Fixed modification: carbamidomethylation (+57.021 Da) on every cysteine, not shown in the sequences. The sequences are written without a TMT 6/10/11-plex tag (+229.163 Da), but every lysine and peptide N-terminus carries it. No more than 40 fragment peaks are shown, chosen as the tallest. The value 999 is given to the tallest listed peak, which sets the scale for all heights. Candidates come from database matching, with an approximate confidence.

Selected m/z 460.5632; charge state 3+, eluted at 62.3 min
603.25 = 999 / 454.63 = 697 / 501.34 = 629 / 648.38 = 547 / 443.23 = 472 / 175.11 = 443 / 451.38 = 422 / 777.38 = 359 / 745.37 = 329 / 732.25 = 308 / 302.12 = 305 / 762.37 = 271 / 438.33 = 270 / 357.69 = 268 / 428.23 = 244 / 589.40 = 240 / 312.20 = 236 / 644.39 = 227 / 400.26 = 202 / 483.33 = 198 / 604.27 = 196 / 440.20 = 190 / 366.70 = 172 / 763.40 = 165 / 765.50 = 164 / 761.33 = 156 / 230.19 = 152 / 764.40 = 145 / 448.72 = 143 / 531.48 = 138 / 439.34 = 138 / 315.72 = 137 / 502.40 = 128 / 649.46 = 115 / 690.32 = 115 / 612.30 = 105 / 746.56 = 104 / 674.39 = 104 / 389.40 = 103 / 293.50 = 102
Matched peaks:
- y1 +R, 175.11
- y2 +H, 312.20
- y3 +M, 443.23
- y4++ +C, 302.12
- y5 +E, 732.25
- y5++, 366.70
- y6++ +F, 440.20
- b2 +AV, 400.26
- b3 +T, 501.34
- b4 +F, 648.38
- b5 +E, 777.38
- b5++, 389.40
- b3-H2O, 483.33
- b4-H2O++, 315.72
- y4 or b8++, 603.25
- p-H2O+++, 454.63
- b3 isotope, 502.40
- b4 isotope, 649.46
ID: AVTFECMHR
Confidence: 0.99
Mods: only the fixed ones | Precursor mass error: -0.8 ppm | Intensity explained: 60% | Backbone bonds with an ion: 7 of 8 | Source protein: (d)CMP kinase (PAPYR_1204, A0ABQ8USD4) | Position in protein: 42-50 | Protein's organism: Paratrimastix pyriformis | Observed mass: 1378.668 Da | Residues whose order the peaks leave open: A1-V2

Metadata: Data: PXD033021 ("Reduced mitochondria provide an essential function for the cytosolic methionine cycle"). Organism of origin: Paratrimastix pyriformis. The sample: material: cells; tmt channels: differential centrifugation subcellular fractions (LOPIT). Proteolysis was carried out with trypsin. Spectra were recorded on Orbitrap Fusion using CID fragmentation. Low-resolution MS/MS; allow 0.5 m/z on fragment masses.